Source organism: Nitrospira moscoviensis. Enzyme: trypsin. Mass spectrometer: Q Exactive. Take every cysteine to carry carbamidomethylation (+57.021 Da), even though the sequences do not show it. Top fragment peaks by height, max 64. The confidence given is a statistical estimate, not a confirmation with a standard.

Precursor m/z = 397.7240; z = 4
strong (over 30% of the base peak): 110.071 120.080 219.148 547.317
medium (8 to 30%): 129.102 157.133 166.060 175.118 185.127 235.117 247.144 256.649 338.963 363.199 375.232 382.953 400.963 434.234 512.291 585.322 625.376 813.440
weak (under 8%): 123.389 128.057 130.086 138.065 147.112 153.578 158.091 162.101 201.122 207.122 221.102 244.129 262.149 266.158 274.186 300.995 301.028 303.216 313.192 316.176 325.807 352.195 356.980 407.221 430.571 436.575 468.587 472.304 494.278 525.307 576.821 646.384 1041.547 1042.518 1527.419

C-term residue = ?
It is arginine (R).

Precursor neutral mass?
In daltons, 1586.867, from (m/z − 1.00728) × 4.

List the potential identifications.
  LAPHKDIGMLHTVR | 99%

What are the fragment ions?
110.071: immonium H | 157.133: a2+ | 158.091: y1-NH3+ | 175.118: y1+ | 185.127: b2+ | 256.649: y4++ | 274.186: y2+ | 313.192: y5++ | 352.195: internal LHT | 375.232: y3+ | 407.221: y7++ | 468.587: y12+++ | 494.278: y4-H2O+ | 512.291: y4+ | 585.322: y10++ | 625.376: y5+ | 813.440: y7+ | 1041.547: y9+
Likely also present: FVLATSR, 2+, precursor 397.23. Ions: 247.144: b2+ | 262.149: y2+ | 363.199: y3+ | 434.234: y4+ | 547.317: y5+ | 646.384: y6+